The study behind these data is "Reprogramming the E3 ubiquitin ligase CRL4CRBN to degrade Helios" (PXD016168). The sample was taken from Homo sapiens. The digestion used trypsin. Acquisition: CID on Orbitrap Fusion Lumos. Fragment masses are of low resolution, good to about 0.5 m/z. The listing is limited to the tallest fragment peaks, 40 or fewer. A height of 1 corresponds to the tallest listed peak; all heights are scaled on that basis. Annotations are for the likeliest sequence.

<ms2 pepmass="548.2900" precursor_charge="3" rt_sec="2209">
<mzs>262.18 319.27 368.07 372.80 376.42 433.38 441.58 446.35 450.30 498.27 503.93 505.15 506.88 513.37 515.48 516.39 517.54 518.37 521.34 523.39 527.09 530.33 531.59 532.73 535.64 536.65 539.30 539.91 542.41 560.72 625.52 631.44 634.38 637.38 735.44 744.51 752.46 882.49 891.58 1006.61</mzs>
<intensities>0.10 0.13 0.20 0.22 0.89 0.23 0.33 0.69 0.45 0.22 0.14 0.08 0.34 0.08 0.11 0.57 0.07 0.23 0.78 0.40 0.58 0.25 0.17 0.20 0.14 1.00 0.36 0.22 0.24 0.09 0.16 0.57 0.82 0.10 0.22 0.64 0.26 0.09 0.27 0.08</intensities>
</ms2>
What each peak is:
- y1, 376.42
- y2, 523.39
- y2 2+, 262.18
- y3, 637.38
- y3 2+, 319.27
- y4, 752.46
- y5 2+, 450.30
- y6 2+, 506.88
- b4, 631.44
- b5, 744.51
- b5 2+, 372.80
- b6, 891.58
- b6 2+, 446.35
- b7, 1006.61
- b7 2+, 503.93
- b8 2+, 560.72
- b9 2+, 634.38
- y4-NH3, 735.44
- y5-NH3, 882.49
- b9-H2O 2+, 625.52
- p-H2O 3+, 542.41
Best match: (tmt)-QSSVLM(ox)DNM(ox)K(tmt) (prob. 0.99)
Modifications: a TMT 6/10/11-plex tag on the N-terminus, oxidation on M6, oxidation on M9 and a TMT 6/10/11-plex tag on K10
Theoretical neutral mass: 1641.8472 Da
Mass error: +0.6 ppm
Intensity explained: 54%
Backbone bonds with an ion: 6 of 9
Source protein: Centromere protein H (CENPH, Q9H3R5)
Species: Homo sapiens